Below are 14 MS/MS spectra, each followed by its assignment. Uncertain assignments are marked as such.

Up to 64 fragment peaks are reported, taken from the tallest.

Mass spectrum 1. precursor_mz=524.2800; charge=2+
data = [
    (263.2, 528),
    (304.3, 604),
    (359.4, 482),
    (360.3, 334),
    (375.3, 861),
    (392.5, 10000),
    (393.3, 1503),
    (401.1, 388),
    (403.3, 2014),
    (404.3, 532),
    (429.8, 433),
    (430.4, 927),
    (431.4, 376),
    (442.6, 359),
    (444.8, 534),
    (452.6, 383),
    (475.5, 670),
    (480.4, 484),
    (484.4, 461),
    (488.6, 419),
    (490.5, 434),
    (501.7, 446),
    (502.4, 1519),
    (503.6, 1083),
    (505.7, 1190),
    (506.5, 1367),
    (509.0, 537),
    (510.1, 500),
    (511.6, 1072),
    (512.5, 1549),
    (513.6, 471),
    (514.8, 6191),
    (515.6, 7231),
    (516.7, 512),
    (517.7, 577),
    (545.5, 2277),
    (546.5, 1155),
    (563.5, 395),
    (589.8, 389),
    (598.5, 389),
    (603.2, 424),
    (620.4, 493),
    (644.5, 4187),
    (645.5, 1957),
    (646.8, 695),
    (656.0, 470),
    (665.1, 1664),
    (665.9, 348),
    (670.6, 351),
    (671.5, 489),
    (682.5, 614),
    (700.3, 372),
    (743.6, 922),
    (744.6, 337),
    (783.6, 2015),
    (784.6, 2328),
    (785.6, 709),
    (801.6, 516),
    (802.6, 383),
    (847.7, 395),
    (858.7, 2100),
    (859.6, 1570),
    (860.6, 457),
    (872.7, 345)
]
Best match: STDVVDAIAR selected as M+1
Assignment confidence: probable
Alternative assignments: none in contention
Backbone bonds with an ion: 8 of 9; Neutral mass: 1046.545 Da (M+1 peak)
Matched peaks:
mz,ion
359.4,y3+
430.4,y4+
545.5,y5+
644.5,y6+
743.6,y7+
858.7,y8+
304.3,b3+
403.3,b4+
502.4,b5+
801.6,b8+
872.7,b9+
484.4,b5-H2O+
375.3,a4+
514.8,precursor-H2O++
404.3,b4+ isotope
431.4,y4+ isotope
645.5,y6+ isotope
744.6,y7+ isotope

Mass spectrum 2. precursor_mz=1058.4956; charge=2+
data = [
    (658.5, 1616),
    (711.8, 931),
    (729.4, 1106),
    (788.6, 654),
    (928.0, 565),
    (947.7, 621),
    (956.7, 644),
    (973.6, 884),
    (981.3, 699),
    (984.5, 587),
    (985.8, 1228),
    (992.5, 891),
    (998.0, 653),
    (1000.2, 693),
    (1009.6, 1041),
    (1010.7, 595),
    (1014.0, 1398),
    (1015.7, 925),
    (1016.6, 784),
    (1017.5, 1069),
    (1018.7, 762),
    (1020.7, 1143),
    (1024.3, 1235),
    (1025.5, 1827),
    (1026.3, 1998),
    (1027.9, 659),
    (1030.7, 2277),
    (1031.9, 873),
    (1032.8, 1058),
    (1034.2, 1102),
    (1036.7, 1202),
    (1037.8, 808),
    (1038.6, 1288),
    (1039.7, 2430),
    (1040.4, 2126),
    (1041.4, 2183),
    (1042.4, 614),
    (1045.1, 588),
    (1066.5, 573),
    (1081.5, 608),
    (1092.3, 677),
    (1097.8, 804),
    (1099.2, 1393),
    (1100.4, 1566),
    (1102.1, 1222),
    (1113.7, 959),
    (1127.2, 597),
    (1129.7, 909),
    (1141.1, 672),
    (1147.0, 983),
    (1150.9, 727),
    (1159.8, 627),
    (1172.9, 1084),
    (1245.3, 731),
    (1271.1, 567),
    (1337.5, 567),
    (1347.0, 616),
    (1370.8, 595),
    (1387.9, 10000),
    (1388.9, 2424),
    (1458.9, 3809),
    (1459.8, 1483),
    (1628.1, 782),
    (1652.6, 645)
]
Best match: STLQEVAPGDQEANAADGGGTK
Assignment confidence: unlikely
Alternative assignments: none in contention
Neutral mass: 2114.977 Da
Matched peaks:
mz,ion
1387.9,y15+
1458.9,y16+
658.5,b6+
729.4,b7+
973.6,y11-NH3+
1370.8,y15-NH3+
1388.9,y15+ isotope
1459.8,y16+ isotope

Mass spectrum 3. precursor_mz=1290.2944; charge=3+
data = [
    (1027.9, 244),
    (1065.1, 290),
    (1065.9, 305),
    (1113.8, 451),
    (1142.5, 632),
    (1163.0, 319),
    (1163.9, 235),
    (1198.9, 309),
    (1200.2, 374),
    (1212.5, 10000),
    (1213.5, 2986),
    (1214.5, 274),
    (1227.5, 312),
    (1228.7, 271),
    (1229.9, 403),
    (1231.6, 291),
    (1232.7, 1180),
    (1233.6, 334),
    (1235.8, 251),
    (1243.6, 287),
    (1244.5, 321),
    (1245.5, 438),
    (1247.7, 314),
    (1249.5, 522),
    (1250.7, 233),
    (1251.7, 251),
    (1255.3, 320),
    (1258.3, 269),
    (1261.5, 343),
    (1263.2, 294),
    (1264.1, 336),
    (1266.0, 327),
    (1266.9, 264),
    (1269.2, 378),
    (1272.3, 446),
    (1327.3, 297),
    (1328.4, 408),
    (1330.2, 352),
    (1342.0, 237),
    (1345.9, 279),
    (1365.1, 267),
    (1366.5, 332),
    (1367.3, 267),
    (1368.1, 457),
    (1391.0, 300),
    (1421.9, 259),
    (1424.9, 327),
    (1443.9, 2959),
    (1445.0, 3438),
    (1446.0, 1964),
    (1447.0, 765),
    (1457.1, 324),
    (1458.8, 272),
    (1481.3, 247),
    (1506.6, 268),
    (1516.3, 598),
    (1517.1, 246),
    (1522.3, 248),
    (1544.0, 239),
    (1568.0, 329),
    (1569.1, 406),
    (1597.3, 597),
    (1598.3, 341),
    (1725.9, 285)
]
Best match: no reliable match
Neutral mass: 3867.861 Da

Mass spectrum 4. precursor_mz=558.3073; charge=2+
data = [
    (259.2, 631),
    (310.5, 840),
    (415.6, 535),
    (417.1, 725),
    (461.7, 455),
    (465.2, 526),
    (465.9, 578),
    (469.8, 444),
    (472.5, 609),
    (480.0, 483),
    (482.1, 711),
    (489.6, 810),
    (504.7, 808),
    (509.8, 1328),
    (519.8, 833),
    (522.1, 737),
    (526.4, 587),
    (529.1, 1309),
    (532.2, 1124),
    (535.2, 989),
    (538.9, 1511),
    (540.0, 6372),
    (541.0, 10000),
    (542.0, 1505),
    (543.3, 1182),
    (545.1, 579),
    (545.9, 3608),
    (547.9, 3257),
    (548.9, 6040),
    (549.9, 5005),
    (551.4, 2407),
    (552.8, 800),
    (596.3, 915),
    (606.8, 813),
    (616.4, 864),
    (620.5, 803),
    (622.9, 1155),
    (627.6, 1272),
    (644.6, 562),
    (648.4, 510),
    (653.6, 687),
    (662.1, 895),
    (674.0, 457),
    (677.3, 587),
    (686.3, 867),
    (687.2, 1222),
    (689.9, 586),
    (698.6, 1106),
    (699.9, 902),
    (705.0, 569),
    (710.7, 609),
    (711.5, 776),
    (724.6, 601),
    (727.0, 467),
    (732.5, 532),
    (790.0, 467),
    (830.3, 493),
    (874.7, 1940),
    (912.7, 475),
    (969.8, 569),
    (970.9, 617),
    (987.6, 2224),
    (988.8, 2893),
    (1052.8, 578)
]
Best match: KLEEAQAAAGK
Assignment confidence: likely
Alternative assignments: none in contention
Neutral mass: 1114.600 Da
Matched peaks:
mz,ion
417.1,y5+
616.4,y7+
987.6,y10+
548.9,precursor-H2O++

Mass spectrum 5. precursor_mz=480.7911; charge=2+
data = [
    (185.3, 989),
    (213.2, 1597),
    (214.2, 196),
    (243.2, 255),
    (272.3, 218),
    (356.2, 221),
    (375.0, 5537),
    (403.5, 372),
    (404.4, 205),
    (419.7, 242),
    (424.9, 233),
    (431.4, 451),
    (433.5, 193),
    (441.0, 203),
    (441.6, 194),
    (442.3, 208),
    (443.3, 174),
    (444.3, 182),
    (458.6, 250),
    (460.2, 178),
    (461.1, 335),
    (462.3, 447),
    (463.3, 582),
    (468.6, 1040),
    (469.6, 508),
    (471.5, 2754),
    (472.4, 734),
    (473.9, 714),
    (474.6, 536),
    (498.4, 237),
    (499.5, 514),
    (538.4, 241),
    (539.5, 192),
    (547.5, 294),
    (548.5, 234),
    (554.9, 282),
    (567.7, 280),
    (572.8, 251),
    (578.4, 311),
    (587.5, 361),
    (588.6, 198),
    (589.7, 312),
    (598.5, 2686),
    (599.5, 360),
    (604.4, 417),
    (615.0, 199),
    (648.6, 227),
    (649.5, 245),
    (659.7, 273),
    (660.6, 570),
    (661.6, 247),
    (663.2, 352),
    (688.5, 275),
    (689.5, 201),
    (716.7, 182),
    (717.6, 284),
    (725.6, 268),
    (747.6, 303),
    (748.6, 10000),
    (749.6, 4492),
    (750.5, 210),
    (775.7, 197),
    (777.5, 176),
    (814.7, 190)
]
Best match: no confident match
Neutral mass: 959.568 Da

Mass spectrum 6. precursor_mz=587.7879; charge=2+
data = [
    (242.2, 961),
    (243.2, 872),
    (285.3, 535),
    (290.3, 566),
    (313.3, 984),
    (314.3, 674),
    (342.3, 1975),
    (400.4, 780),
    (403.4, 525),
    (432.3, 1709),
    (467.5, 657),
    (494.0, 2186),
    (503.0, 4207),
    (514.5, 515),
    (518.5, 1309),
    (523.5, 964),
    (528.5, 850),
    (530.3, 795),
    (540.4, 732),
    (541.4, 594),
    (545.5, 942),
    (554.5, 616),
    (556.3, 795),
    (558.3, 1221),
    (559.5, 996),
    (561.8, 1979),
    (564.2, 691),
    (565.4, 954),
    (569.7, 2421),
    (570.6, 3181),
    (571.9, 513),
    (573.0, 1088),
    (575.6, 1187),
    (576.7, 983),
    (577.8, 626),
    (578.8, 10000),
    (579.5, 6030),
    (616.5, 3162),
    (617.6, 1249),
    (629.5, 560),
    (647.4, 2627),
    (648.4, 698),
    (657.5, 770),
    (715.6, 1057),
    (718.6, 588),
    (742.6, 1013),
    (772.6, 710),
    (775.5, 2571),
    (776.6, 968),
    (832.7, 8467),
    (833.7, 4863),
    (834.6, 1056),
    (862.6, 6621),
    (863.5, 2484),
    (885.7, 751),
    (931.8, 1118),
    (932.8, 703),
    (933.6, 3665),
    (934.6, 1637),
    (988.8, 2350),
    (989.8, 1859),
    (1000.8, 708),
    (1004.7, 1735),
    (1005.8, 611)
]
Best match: none found
Neutral mass: 1173.561 Da

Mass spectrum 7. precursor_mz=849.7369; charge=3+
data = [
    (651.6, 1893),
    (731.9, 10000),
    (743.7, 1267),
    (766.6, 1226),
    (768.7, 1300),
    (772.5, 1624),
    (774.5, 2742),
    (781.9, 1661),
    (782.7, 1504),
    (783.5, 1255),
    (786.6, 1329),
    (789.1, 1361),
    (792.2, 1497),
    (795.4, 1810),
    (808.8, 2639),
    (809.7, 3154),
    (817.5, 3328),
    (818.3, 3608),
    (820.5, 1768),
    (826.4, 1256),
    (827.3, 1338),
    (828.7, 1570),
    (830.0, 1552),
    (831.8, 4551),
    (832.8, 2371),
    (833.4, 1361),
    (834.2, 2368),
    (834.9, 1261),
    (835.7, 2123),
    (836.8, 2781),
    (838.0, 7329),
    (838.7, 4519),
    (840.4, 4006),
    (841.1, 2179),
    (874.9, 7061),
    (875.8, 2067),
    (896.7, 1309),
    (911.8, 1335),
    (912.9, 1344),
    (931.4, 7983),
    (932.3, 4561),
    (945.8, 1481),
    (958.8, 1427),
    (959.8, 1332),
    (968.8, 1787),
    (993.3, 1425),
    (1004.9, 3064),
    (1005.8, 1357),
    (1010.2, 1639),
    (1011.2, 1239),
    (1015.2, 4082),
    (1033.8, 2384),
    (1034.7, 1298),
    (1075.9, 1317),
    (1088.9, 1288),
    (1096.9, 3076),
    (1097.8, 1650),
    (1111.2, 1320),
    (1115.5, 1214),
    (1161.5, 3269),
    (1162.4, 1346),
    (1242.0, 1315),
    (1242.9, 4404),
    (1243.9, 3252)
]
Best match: no reliable match
Neutral mass: 2546.189 Da

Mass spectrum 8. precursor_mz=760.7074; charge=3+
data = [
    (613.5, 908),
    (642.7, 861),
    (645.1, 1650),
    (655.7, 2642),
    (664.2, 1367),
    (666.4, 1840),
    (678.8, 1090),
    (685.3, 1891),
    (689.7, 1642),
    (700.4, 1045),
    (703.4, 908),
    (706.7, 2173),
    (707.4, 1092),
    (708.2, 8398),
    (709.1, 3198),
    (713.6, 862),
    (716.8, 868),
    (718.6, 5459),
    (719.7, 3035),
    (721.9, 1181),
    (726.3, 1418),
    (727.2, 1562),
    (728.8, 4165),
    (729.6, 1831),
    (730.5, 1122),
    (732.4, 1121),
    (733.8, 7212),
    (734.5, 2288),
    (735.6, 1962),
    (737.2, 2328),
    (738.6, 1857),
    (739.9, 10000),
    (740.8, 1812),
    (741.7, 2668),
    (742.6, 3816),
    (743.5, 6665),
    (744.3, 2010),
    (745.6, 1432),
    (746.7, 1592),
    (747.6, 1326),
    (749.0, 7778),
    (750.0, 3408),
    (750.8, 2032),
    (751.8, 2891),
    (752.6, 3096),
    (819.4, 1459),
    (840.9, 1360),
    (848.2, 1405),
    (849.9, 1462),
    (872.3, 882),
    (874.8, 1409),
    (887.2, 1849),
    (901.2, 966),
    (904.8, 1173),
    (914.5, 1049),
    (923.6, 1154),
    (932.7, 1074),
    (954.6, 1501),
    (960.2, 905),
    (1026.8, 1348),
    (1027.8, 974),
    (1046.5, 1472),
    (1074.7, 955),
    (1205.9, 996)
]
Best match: EVSHEWSHVNTQKPIWM[Oxidation]R
Assignment confidence: possible
Alternative assignments: none in contention
Neutral mass: 2279.100 Da
Matched peaks:
mz,ion
713.6,y11++
849.9,y13++
914.5,y14++
1026.8,y16++
887.2,b15++
700.4,y5-H2O+
645.1,y10++ or b11-H2O++

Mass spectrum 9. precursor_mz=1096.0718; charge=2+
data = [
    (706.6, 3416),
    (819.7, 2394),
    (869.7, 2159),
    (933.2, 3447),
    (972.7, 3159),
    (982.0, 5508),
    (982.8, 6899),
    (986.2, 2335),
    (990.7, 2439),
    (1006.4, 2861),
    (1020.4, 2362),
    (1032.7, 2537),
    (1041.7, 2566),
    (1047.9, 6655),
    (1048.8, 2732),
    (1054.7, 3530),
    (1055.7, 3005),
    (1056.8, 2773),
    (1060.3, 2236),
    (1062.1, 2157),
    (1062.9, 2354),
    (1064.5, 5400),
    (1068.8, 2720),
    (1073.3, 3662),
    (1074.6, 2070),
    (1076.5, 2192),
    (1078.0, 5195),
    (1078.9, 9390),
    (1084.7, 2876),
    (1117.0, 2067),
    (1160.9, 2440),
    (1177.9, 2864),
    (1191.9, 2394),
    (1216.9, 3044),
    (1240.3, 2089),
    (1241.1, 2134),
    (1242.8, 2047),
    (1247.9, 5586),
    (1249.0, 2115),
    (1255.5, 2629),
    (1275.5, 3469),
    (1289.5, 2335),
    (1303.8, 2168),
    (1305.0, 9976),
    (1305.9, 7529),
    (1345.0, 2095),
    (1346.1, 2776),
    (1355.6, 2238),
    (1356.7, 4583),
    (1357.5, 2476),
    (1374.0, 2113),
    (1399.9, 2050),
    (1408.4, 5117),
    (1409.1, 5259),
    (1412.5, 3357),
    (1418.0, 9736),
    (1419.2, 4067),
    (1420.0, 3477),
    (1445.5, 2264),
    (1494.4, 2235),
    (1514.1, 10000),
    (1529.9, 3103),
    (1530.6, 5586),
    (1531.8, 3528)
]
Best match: not identified
Neutral mass: 2190.129 Da

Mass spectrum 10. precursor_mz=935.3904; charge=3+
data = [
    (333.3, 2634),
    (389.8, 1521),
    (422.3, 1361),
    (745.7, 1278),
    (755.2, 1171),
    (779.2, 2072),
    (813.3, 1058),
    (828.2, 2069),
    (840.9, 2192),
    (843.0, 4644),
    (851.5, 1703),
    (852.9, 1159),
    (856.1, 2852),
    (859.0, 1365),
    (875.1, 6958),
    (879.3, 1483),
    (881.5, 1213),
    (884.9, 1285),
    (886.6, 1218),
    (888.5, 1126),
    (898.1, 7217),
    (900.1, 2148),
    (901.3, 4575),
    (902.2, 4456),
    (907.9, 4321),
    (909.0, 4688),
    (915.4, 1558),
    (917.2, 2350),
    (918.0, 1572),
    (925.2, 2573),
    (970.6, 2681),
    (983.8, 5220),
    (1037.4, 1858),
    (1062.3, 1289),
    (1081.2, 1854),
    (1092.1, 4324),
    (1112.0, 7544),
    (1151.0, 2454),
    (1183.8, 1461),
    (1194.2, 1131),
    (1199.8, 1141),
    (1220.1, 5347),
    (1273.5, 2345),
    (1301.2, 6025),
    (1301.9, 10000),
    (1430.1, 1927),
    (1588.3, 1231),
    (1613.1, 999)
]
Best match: unknown
Neutral mass: 2803.149 Da

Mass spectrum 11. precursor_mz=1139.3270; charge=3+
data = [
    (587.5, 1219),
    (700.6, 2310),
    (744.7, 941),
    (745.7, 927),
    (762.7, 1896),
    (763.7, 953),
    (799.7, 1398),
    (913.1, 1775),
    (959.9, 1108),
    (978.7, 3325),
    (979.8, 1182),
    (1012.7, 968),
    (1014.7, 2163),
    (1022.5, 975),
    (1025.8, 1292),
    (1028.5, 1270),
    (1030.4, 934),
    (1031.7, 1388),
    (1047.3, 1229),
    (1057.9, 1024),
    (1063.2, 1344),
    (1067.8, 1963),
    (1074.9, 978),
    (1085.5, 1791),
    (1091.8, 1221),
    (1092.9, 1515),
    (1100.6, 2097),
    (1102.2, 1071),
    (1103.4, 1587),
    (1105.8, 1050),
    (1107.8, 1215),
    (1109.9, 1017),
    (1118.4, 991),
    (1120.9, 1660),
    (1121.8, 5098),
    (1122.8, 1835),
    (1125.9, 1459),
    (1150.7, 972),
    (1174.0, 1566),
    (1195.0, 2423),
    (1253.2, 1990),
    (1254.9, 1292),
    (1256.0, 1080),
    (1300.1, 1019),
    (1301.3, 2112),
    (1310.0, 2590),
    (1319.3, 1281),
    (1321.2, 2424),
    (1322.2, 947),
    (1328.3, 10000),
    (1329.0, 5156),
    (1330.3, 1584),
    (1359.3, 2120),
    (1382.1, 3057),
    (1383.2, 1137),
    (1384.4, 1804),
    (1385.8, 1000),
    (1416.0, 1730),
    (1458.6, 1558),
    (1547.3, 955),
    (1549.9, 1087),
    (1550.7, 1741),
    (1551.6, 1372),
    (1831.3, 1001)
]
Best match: SSITLFIPPNAVLDPVIASVGANNLLVIADILR
Assignment confidence: probable
Alternative assignments: none in contention
Backbone bonds with an ion: 8 of 32; Neutral mass: 3414.959 Da
Matched peaks:
mz,ion
587.5,y5+
700.6,y6+
799.7,y7+
1025.8,y9+
1382.1,y13+
1174.0,y23++
1384.4,y27++
762.7,b7+
744.7,b7-H2O+
1831.3,b18-H2O+
959.9,b19-H2O++
763.7,b7+ isotope
1383.2,y13+ isotope

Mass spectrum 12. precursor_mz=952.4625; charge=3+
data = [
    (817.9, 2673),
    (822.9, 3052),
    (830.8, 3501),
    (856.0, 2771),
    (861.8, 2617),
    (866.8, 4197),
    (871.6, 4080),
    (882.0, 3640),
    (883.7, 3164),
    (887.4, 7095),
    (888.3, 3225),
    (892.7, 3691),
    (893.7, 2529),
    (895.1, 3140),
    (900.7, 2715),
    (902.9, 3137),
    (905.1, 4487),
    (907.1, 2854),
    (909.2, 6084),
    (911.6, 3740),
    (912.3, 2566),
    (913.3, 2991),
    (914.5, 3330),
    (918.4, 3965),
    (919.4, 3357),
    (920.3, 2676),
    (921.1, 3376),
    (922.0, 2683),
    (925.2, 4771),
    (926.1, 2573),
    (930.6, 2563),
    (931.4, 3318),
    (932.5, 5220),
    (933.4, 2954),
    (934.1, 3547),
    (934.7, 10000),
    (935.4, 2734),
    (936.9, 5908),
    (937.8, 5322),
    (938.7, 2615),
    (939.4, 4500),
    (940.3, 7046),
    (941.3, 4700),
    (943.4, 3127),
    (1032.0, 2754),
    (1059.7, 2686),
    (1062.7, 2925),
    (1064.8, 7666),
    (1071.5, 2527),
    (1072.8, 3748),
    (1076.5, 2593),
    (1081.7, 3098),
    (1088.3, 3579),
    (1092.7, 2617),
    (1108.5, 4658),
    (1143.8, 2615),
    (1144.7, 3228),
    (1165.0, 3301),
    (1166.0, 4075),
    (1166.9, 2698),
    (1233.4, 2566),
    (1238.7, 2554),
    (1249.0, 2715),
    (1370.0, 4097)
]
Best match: unknown
Neutral mass: 2854.366 Da

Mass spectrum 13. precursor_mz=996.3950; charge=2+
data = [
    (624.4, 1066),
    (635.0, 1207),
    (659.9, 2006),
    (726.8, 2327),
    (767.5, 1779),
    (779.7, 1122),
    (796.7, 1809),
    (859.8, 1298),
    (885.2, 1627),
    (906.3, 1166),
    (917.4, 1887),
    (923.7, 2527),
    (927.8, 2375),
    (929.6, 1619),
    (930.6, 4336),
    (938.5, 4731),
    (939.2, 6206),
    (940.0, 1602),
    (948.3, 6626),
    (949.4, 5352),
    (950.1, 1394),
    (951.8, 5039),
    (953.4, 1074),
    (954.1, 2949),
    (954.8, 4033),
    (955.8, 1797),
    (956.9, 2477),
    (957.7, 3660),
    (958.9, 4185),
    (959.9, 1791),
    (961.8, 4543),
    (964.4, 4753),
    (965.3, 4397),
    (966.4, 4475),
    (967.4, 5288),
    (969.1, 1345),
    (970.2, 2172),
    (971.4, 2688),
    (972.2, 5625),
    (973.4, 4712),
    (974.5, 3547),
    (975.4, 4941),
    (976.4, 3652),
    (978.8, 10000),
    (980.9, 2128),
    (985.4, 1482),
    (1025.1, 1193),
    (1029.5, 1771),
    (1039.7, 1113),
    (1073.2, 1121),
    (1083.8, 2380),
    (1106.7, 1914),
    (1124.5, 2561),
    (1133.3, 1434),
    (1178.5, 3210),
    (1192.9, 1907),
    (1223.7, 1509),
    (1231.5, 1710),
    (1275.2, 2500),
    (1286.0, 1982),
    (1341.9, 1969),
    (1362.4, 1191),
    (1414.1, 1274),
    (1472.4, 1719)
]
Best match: no reliable match
Neutral mass: 1990.775 Da

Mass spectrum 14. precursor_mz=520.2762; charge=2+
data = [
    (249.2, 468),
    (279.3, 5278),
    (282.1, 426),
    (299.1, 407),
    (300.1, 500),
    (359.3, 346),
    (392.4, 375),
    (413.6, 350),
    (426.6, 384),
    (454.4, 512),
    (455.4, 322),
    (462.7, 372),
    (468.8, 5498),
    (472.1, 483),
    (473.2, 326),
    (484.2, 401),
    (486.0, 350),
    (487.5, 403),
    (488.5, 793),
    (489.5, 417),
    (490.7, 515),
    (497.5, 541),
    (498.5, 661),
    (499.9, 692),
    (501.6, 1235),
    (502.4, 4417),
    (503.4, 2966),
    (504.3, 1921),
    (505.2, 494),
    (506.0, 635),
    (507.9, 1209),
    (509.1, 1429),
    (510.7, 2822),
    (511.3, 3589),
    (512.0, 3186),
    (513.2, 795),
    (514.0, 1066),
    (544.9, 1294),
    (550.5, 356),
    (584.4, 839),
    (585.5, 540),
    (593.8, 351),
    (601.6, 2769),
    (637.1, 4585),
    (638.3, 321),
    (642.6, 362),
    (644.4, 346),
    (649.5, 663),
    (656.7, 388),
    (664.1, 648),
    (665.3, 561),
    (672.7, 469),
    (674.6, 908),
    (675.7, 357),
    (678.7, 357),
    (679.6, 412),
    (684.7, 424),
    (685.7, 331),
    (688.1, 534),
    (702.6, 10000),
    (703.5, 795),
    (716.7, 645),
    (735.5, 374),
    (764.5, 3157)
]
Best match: unknown
Neutral mass: 1038.538 Da

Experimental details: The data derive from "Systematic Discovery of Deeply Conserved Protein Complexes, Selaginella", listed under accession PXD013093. The sample is from Selaginella moellendorffii. Protein digestion was performed with trypsin. The spectra were recorded on Orbitrap Fusion Lumos. The fragment scans are low resolution (about ±0.5 m/z).